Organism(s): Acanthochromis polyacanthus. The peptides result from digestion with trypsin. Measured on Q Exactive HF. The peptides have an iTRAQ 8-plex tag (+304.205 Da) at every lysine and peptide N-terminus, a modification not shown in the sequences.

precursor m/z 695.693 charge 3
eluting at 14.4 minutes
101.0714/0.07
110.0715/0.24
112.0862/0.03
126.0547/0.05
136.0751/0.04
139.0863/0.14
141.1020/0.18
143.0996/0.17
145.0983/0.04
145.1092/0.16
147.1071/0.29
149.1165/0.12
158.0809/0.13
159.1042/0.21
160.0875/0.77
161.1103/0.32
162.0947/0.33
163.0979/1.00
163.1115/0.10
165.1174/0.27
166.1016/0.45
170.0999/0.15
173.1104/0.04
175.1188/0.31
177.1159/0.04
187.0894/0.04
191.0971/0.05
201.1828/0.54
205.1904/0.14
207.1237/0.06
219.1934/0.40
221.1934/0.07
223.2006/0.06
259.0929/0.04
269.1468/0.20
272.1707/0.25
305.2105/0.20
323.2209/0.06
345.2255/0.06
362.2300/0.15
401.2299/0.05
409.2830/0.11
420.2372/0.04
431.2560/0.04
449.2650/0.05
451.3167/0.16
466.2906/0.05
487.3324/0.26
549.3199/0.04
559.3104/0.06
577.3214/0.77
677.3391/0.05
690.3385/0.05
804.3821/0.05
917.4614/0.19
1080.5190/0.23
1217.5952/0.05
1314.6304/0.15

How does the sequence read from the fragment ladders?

The precursor m/z of 695.693 at charge 3+ translates to a neutral mass of 2084.057 Da.

In the y series, reading runs from the C-terminus and begins at water plus a proton (19.018):
y1 175.1188: +156.1010 = R
y3 345.2255: +170.1067 = a mass that would fit A + V, or G + L/I
y? 690.3385: +345.1130 = an unassigned stretch
y? 804.3821: +114.0436 = N
y? 917.4614: +113.0793 = L/I
y? 1080.5190: +163.0576 = Y
y? 1217.5952: +137.0762 = H
y? 1314.6304: +97.0352 = P
From the end of the y ladder to the whole peptide (MH+): 770.43 = an unassigned stretch

The b series goes from the N-terminus, and its starting value is a proton (1.007):
b1 362.2300: +361.2227 = G with the terminal +304.21
b2 449.2650: +87.0350 = S
b3 577.3214: +128.0564 = Q

Across the two ladders, b 577.3214 to the complement of y 1314.6304: 194.12 = maybe P + P

Partial sequence: GSQ[194.12]PHYLN[345.1130][170.1067]R. Read L as L or I.

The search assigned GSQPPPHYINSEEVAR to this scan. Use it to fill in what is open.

- PP: calculated 194.106, observed 194.12
- SEE: calculated 345.117, observed 345.1130
- VA: calculated 170.106, observed 170.1067
Peptide mass: 2084.059 Da (calculated).

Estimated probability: 99%
Matched peaks:
ion	m/z
immonium Q	101.0714
immonium H	110.0715
immonium R-NH3	112.0862
immonium Y	136.0751
y1	175.1188
cleaved tag	305.2105
y3	345.2255
b1	362.2300
b2-H2O	431.2560
b2	449.2650
a3	549.3199
b3-H2O	559.3104
b3	577.3214
y6	690.3385
y7	804.3821
y8	917.4614
y9	1080.5190
y10	1217.5952
y11	1314.6304